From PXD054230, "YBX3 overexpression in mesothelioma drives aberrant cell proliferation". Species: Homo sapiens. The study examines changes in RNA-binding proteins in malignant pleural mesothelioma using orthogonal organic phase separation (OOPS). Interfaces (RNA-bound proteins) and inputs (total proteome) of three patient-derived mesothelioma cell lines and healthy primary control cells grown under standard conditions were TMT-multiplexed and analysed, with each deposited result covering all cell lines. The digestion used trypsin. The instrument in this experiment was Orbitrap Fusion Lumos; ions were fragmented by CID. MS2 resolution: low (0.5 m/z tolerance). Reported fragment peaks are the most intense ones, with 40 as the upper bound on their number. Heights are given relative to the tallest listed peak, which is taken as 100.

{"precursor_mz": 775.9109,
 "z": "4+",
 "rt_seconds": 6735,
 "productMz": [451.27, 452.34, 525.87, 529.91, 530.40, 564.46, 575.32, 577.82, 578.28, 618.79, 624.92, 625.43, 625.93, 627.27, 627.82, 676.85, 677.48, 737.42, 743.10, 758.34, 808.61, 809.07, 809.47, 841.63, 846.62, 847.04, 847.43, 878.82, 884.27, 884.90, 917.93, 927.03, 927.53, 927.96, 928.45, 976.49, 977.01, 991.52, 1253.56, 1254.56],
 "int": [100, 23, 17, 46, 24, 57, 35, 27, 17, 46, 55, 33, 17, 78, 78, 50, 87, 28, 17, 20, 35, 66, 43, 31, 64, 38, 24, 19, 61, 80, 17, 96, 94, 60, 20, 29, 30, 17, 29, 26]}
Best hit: (+304.21)-NAIDDGC(+57.02)VVPGAGAVEVAMAEALIK(+304.21) plus a sodium ion in place of a proton (+21.982 Da), site not determined
Confidence in the match: 40%
Other candidates: none found
Precursor neutral mass: 3099.614 Da
Matched peaks: y1+ 451.27; y1+ isotope 452.34; b7++ 525.87; y2+ 564.46; a3+ 575.32; y3+ 677.48; b12++ 737.42; y15++ 878.82; y17++ 977.01